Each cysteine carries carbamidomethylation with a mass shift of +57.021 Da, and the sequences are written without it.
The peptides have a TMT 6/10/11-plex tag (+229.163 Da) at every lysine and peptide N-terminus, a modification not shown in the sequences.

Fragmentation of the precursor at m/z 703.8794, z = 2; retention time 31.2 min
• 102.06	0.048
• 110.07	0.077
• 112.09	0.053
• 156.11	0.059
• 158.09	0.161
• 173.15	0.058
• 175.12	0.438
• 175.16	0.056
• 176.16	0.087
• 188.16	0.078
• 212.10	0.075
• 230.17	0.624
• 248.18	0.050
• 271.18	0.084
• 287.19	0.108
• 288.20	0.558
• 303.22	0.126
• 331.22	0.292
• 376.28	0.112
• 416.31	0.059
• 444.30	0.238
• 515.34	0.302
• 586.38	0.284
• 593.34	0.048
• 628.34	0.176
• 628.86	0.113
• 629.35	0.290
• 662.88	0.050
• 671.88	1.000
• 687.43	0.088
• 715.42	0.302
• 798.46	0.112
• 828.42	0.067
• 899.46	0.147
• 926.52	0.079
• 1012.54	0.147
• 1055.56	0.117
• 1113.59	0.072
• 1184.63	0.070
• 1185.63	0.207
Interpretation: TLAAEM[Oxidation]QELR (confidence 0.99)
Modifications: oxidation on M6
Calculated monoisotopic mass: 1405.7438 Da
Precursor error: +0.3 ppm
Intensity explained: 77%
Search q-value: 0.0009
Protein: Cell cycle and apoptosis regulator protein 2 (Ccar2, Q8VDP4)
Residues: 855-864
Organism: Mus musculus
Observed mass: 1405.744 Da
Order taken from the database: M6-E8
Marked peaks: 102.06 is immonium E | 112.09 is immonium R-NH3 | 158.09 is y1-NH3 | 175.12 is y1 | 230.17 is cleaved tag | 271.18 is y2-NH3 | 288.20 is y2 | 303.22 is a1 | 331.22 is b1 | 416.31 is a2 | 444.30 is b2 | 515.34 is b3 | 586.38 is b4 | 628.34 is y5-CH4SO | 671.88 is parent-CH4SO^2+ | 687.43 is a5 | 715.42 is b5 | 798.46 is b6-CH4SO | 828.42 is y7-CH4SO | 899.46 is y8-CH4SO | 926.52 is b7-CH4SO | 1012.54 is y9-CH4SO | 1055.56 is b8-CH4SO

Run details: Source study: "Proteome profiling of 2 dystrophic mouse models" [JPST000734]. Sample origin: Mus musculus. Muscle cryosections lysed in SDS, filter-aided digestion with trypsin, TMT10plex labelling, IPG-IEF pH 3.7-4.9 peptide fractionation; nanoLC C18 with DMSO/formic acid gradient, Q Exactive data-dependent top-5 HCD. Experimental condition: strain: C57BL/6 background; material: tibialis anterior muscle; health: mixed: healthy and Duchenne muscular dystrophy models; multiplexed genotypes: wild type, mdx, mdx52 (3 mice each); fraction: IEF fraction 49. Enzyme: trypsin. Instrument: Q Exactive (fragmentation by HCD).